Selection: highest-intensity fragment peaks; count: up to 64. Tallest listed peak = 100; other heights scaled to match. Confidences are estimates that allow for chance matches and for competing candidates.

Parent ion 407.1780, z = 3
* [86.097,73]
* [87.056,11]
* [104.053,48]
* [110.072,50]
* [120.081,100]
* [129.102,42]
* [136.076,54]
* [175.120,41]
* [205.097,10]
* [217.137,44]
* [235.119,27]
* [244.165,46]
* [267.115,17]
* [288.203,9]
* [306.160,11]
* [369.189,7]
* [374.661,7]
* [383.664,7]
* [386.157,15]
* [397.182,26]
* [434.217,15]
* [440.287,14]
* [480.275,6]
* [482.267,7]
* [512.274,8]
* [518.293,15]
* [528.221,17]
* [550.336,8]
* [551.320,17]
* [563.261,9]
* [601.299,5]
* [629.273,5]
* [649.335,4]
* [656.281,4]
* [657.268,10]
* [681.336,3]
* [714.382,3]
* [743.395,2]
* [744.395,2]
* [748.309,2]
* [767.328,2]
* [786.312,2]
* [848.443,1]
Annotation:
175.120: y1 +R
306.160: y2 +M
434.217: y3 +Q
563.261: y4 +E
397.182: b3 +(-17.03)-QRE
528.221: b4 +M
657.268: b5 +E
786.312: b6 +E
369.189: a3
629.273: a5
104.053: Imm-M
Candidates:
1. (-17.03)-QREMEEQMR (99%)
Molecular formula: C47H78N16O18S2
Theoretical neutral mass: 1218.5121 Da
Share of listed intensity explained: 24%
Cleavages seen: 6 of 8
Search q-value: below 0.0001
Source protein: Splicing factor, proline- and glutamine-rich (Sfpq, Q8VIJ6)
Position in protein: 574-582
Species: Mus musculus
Measured neutral mass: 1218.512 Da
Residues whose order the peaks leave open: Q1-E3

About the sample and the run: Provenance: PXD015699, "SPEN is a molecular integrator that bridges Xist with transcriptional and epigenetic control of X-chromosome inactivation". Sample organism: Mus musculus. Nuclear extracts from 50 million cells, sonication and Benzonase digestion, overnight GFP-trap magnetic agarose immunoprecipitation, five washes. Conditions of this sample: material: nuclear extract; extract: GFP-trap immunoprecipitate. Peptides were generated by digestion with trypsin. The spectra come from Q Exactive HF-X, and fragmentation was by HCD.